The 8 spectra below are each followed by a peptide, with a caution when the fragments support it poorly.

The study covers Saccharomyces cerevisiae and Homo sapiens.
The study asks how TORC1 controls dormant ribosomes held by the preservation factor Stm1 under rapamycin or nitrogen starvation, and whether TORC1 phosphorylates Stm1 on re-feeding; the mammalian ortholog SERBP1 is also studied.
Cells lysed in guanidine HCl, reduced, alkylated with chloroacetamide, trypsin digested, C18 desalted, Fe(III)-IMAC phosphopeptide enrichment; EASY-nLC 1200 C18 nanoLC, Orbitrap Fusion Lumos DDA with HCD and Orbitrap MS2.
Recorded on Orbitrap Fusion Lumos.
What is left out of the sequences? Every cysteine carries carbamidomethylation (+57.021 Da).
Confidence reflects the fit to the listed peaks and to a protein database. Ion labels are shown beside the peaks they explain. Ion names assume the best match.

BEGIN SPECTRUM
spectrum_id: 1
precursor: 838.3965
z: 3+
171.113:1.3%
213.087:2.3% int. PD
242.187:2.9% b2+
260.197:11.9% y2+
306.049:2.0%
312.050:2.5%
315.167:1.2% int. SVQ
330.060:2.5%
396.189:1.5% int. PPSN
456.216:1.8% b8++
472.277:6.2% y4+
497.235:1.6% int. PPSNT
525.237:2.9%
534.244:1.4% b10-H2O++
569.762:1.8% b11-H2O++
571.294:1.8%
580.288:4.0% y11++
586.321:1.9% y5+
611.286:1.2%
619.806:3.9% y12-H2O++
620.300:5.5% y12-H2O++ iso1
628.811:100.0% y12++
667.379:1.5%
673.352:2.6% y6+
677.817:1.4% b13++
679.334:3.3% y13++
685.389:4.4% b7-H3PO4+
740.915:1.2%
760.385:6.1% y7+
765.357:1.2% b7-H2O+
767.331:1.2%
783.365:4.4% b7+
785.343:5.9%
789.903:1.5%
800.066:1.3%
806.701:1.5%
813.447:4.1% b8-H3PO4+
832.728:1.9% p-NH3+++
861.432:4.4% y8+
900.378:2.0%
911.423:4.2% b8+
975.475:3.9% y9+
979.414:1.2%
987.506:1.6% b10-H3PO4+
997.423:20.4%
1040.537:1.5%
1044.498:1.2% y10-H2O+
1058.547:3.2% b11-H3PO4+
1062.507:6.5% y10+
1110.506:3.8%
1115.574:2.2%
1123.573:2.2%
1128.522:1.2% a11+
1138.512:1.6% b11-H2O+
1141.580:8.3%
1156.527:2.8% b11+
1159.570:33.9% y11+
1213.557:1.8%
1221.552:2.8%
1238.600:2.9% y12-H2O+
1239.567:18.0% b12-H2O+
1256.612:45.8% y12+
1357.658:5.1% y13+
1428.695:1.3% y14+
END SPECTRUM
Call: IKS[Phospho]STSVQSSATPPSNTSSNPDIK
Certainty: 35%
Other contenders: IKSS[Phospho]TSVQSSATPPSNTSSNPDIK (35%); IKSST[Phospho]SVQSSATPPSNTSSNPDIK (15%); IKSSTS[Phospho]VQSSATPPSNTSSNPDIK (5%)
The fragments leave the site open.

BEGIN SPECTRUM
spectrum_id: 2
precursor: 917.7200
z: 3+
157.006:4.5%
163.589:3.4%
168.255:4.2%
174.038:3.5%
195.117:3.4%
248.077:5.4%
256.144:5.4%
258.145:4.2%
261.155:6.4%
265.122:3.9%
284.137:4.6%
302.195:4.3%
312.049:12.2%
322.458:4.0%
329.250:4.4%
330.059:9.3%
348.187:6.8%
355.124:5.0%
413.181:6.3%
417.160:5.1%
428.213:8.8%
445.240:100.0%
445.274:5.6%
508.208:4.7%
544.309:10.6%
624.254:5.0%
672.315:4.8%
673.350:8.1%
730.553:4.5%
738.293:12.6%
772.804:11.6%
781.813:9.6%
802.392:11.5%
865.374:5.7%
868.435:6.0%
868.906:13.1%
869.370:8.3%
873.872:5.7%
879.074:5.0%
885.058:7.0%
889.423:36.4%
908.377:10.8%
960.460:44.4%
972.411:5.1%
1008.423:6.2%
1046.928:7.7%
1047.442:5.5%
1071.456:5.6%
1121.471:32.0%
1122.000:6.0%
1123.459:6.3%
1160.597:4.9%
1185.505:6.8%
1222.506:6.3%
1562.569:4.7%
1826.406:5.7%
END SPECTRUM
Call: unknown

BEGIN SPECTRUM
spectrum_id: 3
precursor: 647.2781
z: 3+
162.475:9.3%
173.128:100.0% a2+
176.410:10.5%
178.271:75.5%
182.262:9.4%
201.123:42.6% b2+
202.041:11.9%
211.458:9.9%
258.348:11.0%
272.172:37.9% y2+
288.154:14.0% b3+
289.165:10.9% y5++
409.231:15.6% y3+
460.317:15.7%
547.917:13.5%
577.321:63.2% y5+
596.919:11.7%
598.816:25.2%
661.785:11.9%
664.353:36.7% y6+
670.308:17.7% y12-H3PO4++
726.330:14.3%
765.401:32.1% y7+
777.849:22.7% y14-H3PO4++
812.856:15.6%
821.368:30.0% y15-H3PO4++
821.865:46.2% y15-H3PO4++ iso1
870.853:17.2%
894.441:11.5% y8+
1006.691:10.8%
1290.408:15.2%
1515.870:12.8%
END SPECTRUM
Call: SLSSQS[Phospho]FDNETSPAHPR
Certainty: 95%
Other contenders: -
Precursor error: +0.8 ppm

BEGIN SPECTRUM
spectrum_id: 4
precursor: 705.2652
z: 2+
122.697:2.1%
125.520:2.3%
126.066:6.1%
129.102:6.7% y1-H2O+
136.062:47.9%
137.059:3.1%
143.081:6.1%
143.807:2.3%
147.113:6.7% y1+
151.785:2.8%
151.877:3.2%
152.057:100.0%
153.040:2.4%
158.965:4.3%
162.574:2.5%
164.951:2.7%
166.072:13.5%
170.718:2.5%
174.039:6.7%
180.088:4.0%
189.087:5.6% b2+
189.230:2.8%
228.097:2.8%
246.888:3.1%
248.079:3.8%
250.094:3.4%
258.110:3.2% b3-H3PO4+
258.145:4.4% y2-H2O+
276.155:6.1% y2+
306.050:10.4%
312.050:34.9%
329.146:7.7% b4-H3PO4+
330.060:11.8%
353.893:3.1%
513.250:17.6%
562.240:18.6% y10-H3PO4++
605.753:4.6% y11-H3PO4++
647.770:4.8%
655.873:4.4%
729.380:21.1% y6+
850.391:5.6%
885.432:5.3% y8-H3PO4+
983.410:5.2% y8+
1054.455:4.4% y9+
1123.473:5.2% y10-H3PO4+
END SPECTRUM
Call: TSS[Phospho]ASS[Phospho]PQDLEK
Certainty: 80%
Other contenders: TSS[Phospho]AS[Phospho]SPQDLEK (15%)
The fragments leave the site open.

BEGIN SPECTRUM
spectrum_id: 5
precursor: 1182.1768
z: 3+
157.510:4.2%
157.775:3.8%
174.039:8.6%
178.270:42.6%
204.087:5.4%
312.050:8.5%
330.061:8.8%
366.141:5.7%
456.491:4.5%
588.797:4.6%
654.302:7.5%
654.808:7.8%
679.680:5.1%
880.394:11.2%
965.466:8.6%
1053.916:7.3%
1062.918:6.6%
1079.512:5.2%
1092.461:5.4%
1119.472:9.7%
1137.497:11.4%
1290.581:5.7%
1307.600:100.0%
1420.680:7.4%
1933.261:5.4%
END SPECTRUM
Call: no confident match

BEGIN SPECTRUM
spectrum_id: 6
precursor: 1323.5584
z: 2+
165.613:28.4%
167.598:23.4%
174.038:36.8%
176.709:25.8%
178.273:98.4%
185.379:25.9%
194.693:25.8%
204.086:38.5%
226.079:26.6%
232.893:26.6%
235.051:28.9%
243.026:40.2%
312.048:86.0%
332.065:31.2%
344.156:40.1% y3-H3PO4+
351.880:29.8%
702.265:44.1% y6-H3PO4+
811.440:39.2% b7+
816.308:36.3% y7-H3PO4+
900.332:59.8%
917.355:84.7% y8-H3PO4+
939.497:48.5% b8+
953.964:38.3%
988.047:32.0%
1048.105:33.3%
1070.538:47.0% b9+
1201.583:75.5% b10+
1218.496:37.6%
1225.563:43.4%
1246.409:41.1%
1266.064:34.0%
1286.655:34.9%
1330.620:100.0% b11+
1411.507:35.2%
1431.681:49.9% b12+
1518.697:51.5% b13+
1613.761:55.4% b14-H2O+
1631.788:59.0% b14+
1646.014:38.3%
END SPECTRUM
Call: KLANQQQQMMETSITNDNES[Phospho]QQ
Certainty: 99%
Other contenders: -
Precursor error: -2.9 ppm

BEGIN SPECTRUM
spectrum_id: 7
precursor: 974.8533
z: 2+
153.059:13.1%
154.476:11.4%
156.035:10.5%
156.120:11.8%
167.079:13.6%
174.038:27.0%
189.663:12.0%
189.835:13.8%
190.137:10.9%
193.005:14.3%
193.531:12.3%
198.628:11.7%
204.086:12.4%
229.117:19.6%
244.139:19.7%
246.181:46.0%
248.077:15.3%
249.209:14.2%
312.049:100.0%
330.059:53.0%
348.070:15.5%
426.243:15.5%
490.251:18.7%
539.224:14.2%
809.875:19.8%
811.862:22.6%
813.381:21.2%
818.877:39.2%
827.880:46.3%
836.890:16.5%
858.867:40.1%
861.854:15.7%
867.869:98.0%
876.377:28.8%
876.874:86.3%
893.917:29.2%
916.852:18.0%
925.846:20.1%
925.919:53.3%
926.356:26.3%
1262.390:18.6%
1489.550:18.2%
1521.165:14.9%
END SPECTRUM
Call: no reliable match

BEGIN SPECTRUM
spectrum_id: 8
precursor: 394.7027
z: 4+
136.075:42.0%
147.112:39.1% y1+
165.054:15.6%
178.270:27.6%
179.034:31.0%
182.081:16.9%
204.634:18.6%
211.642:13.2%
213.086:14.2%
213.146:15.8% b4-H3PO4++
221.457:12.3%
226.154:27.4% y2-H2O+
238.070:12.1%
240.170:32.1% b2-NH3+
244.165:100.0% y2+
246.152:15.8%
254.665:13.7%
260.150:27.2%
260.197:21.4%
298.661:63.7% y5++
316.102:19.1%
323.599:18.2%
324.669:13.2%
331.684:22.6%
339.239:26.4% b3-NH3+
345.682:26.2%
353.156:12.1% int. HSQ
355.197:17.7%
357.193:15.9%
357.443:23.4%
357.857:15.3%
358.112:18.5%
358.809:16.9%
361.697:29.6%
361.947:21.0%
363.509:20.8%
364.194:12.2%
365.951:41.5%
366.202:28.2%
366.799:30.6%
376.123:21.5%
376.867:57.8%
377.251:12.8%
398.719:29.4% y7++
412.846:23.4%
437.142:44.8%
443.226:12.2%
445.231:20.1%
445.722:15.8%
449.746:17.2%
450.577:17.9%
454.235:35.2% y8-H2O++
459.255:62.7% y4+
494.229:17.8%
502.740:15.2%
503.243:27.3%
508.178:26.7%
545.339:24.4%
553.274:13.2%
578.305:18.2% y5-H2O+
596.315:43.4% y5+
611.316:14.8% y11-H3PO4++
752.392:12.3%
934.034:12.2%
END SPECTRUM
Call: KKVS[Phospho]QESLHSQPK
Certainty: 70%
Other contenders: KKVSQES[Phospho]LHSQPK (30%)
The fragments leave the site open.